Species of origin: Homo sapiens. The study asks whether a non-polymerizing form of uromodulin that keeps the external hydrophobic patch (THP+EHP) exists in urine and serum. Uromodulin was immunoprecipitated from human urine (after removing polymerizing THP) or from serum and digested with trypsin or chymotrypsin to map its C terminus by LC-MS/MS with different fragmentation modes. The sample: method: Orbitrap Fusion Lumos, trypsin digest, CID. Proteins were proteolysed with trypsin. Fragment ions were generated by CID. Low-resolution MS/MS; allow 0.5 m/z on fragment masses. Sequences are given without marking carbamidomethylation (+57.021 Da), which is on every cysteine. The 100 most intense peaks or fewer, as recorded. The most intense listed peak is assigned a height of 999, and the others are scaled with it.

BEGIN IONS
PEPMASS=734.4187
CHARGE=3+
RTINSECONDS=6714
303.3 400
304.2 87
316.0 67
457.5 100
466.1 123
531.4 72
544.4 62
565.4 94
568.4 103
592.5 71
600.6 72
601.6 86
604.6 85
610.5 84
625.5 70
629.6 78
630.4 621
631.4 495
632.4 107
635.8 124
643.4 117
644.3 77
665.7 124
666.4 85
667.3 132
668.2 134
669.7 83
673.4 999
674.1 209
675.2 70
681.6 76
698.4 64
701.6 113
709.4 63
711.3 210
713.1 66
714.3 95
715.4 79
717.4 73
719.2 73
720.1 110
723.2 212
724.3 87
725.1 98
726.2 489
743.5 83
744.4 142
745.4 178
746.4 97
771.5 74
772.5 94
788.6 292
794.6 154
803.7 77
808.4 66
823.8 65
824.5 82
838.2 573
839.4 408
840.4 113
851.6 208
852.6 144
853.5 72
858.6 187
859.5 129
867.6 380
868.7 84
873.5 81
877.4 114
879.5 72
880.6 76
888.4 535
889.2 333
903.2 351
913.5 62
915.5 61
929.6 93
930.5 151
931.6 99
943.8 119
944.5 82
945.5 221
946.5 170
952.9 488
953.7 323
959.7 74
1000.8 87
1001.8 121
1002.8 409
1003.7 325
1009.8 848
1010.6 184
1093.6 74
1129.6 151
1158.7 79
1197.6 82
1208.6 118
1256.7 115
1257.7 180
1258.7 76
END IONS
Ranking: {"ALLETSEKITAVSLDVLDKR": "99%"}
Mods: none
Precursor mass error: +1.3 ppm
Explained intensity: 27%
Species: Homo sapiens
Assigned peaks:
303.3  y2
531.4  y4
630.4  y5
745.4  y6
858.6  y7
945.5  y8
665.7  y12²⁺
888.4  y16²⁺
592.5  y16³⁺
952.9  y17²⁺
673.4  y18³⁺
744.4  b7
1256.7  b12
746.4  y6 isotope
859.5  y7 isotope
946.5  y8 isotope